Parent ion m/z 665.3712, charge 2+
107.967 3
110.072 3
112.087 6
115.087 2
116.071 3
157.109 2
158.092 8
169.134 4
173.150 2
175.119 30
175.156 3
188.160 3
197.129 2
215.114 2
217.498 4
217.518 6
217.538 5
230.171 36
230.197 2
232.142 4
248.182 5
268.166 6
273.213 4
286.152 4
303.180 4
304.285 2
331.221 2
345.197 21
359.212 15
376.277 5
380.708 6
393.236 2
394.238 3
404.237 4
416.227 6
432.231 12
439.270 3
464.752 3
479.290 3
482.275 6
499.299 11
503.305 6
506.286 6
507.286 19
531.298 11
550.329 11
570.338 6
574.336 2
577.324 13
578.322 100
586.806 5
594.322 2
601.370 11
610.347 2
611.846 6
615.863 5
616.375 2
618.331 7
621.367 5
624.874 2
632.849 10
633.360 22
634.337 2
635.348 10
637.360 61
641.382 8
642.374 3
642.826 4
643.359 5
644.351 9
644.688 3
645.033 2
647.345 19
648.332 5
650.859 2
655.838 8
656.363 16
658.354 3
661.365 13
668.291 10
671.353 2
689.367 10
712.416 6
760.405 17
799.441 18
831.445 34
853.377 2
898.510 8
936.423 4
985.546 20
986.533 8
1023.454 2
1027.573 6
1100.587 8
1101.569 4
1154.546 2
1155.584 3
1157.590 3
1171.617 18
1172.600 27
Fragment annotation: 175.119 is y1 | 232.142 is y2 | 303.180 is y3 | 499.299 is y5 | 570.338 is y6 | 641.382 is y7 | 712.416 is y8 | 799.441 is y9 | 898.510 is y10 | 985.546 is y11 | 345.197 is b1 | 432.231 is b2 | 531.298 is b3 | 618.331 is b4 | 689.367 is b5 | 760.405 is b6 | 831.445 is b7 | 1027.573 is b9 | 157.109 is y1-H2O | 158.092 is y1-NH3 | 215.114 is y2-NH3 | 286.152 is y3-NH3 | 482.275 is y5-NH3 | 671.353 is b5-H2O | 404.237 is a2 | 503.305 is a3 | 656.363 is p-H2O++ | 268.166 is APV internal | 112.087 is R-NH3 immonium | 230.171 is whole tag
Sequence: (+229.16)-DSVSAAAPVAGR [99%]
Modifications: a TMT 6/10/11-plex tag on the N-terminus
Monoisotopic mass: 1328.7251 Da
Error: +2.1 ppm
Bonds covered: 10 of 11
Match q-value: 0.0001
Protein: Rho GTPase-activating protein 17 (Arhgap17, Q99N37)
Location: 581-592
Species: Rattus norvegicus

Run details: The sample comes from Rattus norvegicus. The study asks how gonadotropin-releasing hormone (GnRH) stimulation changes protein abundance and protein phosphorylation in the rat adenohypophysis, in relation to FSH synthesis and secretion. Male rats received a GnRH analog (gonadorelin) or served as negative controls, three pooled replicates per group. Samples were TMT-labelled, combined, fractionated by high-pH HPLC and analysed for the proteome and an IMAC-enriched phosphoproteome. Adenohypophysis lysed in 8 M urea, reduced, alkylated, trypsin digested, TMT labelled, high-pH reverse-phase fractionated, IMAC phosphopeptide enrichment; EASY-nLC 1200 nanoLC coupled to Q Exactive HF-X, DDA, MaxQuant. Recorded for this sample: material: adenohypophysis; multiplexed conditions: negative control and GnRH (gonadorelin) treated. The enzyme used for digestion was trypsin. Fragmentation = HCD.